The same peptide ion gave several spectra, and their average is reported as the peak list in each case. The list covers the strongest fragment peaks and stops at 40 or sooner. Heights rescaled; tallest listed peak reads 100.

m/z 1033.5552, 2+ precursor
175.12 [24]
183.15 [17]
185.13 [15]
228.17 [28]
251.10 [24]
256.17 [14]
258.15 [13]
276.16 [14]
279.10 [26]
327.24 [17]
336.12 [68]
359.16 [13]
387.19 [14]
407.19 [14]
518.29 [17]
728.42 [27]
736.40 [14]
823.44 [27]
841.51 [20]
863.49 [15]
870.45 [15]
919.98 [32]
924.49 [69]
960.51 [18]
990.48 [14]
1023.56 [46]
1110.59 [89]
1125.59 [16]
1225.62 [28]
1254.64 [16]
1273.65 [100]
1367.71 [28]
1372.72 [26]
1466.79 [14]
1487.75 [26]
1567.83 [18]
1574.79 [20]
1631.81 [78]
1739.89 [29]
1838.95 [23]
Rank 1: VKVGDTVIEFDLPLLEEK and a sodium ion in place of a proton (+21.982 Da), position not fixed by the fragments
Match probability: 0.99
Protein match: PTS system glucose-specific EIIA component (crr, P69783)
Residues: 114-131
Taxon: Escherichia coli
Fragment annotation:
mz,ion
228.17,b2
258.15,y2-H2O
276.16,y2
327.24,b3
387.19,y3-H2O
518.29,y4
728.42,y6
841.51,y7
870.45,y15(2+)
919.98,y16(2+)
960.51,b17(2+)
1110.59,b10
1225.62,b11
1254.64,y10
1367.71,y11
1466.79,y12
1567.83,y13
1739.89,y15
1838.95,y16

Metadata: The origin of the sample is Escherichia coli. Fragmented using HCD.